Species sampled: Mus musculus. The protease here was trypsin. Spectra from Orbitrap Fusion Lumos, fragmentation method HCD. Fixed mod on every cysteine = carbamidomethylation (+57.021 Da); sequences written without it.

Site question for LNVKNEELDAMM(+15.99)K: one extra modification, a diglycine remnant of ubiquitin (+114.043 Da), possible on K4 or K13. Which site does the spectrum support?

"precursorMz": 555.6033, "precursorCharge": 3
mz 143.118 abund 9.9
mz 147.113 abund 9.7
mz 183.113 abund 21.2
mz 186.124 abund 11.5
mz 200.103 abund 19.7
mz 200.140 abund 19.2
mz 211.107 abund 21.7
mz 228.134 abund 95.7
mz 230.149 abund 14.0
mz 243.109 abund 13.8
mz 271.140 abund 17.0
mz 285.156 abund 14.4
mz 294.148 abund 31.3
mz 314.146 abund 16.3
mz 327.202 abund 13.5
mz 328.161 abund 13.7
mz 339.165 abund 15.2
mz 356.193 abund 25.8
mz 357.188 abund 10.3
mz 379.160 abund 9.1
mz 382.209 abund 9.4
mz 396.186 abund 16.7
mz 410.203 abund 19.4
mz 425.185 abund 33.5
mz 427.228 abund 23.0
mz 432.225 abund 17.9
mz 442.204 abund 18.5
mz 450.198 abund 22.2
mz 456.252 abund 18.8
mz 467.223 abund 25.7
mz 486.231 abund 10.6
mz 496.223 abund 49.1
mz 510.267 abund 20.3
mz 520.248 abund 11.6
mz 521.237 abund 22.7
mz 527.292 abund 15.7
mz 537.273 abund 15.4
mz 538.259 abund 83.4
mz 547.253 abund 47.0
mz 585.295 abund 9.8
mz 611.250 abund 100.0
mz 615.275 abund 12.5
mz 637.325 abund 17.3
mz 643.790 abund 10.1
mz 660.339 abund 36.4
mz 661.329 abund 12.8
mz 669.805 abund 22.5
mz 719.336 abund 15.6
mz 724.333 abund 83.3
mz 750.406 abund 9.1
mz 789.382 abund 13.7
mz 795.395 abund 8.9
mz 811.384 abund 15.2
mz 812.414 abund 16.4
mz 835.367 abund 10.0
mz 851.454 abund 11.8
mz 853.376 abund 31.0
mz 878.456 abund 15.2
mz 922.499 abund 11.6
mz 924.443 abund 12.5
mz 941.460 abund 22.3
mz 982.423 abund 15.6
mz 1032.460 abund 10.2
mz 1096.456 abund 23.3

The site is K4: LNVK(+114.04)NEELDAMM(+15.99)K. y4+ at 496.223, y5+ at 611.250 and y6+ at 724.333: consistent with K4, not with K13.

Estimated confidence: high
Peak assignments: y1+ at 147.113; a2+ at 200.140; b2-NH3+ at 211.107; b2+ at 228.134; y2-CH4SO+ at 230.149; y2+ at 294.148; b3+ at 327.202; K(+114.04)N internal at 357.188; y3+ at 425.185; y4-CH4SO+ at 432.225; NVK(+114.04) internal at 456.252; K(+114.04)NE internal at 486.231; y4+ at 496.223; y5-CH4SO+ at 547.253; b9++ at 585.295; y5+ at 611.250; y6-CH4SO+ at 660.339; y10++ at 669.805; y11++ at 719.336; y6+ at 724.333; y7-CH4SO+ at 789.382; b6-NH3+ at 795.395; b6+ at 812.414; y7-H2O+ at 835.367; y7+ at 853.376; b7-NH3+ at 924.443; b7+ at 941.460; y8+ at 982.423; y9-CH4SO+ at 1032.460; y9+ at 1096.456